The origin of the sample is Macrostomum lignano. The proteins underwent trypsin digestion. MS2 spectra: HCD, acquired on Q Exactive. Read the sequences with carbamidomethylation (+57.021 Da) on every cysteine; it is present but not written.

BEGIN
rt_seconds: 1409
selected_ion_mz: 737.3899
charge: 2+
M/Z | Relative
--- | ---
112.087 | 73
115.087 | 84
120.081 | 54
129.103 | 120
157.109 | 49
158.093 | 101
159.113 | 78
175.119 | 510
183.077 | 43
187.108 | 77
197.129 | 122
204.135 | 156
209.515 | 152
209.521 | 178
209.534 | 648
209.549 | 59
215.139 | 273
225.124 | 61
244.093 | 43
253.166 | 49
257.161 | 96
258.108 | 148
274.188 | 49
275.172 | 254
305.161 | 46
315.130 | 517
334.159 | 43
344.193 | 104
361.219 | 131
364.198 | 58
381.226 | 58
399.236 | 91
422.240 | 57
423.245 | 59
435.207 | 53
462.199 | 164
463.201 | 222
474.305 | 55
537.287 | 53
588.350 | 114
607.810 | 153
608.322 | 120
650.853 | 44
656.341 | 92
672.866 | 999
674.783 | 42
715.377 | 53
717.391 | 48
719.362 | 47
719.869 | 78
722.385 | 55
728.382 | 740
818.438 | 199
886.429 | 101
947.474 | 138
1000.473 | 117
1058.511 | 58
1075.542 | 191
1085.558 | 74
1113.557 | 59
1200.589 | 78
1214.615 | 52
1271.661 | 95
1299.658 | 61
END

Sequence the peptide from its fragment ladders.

The precursor ion at m/z 737.3899 carries charge 2+, so its neutral mass is 1472.765 Da.

Reading the y ions from the C-terminus, with water plus a proton (19.018) as the start:
y1 175.119: +156.101 = R
y2 274.188: +99.069 = V
y3 361.219: +87.031 = S
y4 474.305: +113.086 = L/I
y5 588.350: +114.045 = N
y6 717.391: +129.041 = E
y7 818.438: +101.047 = T
y8 947.474: +129.036 = E
y9 1075.542: +128.068 = Q
Whole peptide (MH+) minus the last y ion: 398.23 = residues not identified by this step

Take a proton (1.007) as the start and read the b series from the N-terminus:
b? 399.236: +398.229 = residues not identified by this step
b? 656.341: +257.105 = perhaps A + W, or E + Q (order unknown)
b? 886.429: +230.088 = perhaps E + T (order unknown)
b? 1000.473: +114.044 = N
b? 1113.557: +113.084 = L/I
b? 1200.589: +87.032 = S
b? 1299.658: +99.069 = V
From the final b ion to the full peptide (MH+, water subtracted): 156.10 = R

Sequence with mass gaps: <gap 398.229>QETENLSVR. Leu and Ile weigh the same, so both are written L.

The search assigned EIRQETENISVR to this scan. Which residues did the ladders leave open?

398.229: EIR, 398.228 by calculation
The whole peptide comes to 1472.758 Da, against 1472.765 measured.

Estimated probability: 0.99
Marked peaks:
672.866	y11(2+)
728.382	p-H2O(2+)
175.119	y1
215.139	a2
818.438	y7
1075.542	y9
607.810	y10-NH3(2+)
258.108	internal QE
947.474	y8
361.219	y3
1000.473	b8
588.350	y5
344.193	y3-NH3
158.093	y1-NH3
886.429	b7
257.161	y2-NH3
1271.661	a11
656.341	b5
399.236	b3
159.113	internal SV-CO
1200.589	b10
187.108	internal SV
1085.558	a9
112.087	imm R-NH3
1299.658	b11
225.124	b2-H2O
1113.557	b9
1058.511	y9-NH3
381.226	b3-H2O
474.305	y4
435.207	b7-NH3(2+)
1214.615	y10-NH3
274.188	y2
157.109	y1-H2O
717.391	y6
244.093	internal EN